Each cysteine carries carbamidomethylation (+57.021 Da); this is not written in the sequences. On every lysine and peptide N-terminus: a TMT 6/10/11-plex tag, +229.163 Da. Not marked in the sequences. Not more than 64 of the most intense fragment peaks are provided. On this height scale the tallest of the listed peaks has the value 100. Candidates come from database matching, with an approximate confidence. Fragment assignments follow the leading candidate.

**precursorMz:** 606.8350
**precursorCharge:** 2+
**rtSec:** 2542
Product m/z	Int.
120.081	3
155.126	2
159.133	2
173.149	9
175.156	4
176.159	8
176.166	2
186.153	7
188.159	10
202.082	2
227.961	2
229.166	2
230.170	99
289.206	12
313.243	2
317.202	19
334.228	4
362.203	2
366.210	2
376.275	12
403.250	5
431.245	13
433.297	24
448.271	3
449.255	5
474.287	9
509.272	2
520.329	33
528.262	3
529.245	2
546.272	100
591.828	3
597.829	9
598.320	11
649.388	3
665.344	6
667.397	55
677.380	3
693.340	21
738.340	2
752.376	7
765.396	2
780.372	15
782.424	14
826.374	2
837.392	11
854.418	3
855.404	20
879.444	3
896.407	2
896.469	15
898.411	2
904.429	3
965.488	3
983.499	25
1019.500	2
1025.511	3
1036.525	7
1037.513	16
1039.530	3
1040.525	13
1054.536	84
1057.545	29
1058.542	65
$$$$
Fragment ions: 376.275 = y1, 433.297 = y2, 520.329 = y3, 667.397 = y4, 782.424 = y5, 896.469 = y6, 317.202 = b1, 431.245 = b2, 546.272 = b3, 693.340 = b4, 780.372 = b5, 837.392 = b6, 649.388 = y4-H2O, 765.396 = y5-NH3, 879.444 = y6-NH3, 528.262 = b3-H2O, 529.245 = b3-NH3, 289.206 = a1, 403.250 = a2, 665.344 = a4, 752.376 = a5, 597.829 = prec-H2O++, 598.320 = prec-NH3++, 120.081 = F immonium, 230.170 = tag ion
Interpretation: SNDFSGK
ID confidence: very strong
Also possible: none
Precursor mass error: +0.2 ppm
Intensity explained: 57%
Backbone bonds with an ion: 6 of 6
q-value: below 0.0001
Source protein: non-specific serine/threonine protein kinase (sti, M9PI41)
Protein's organism: Drosophila melanogaster

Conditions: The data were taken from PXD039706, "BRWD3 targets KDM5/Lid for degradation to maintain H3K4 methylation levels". Sample from Drosophila melanogaster. The sample: material: embryos; time: 18-24 h after egg laying; extract: anti-HA immunoprecipitation; mixed conditions: BRWD3-HA IP and Oregon-R control IP, 3 replicates each. The protease here was trypsin. For these measurements the instrument was Orbitrap Fusion and fragmentation was done by HCD.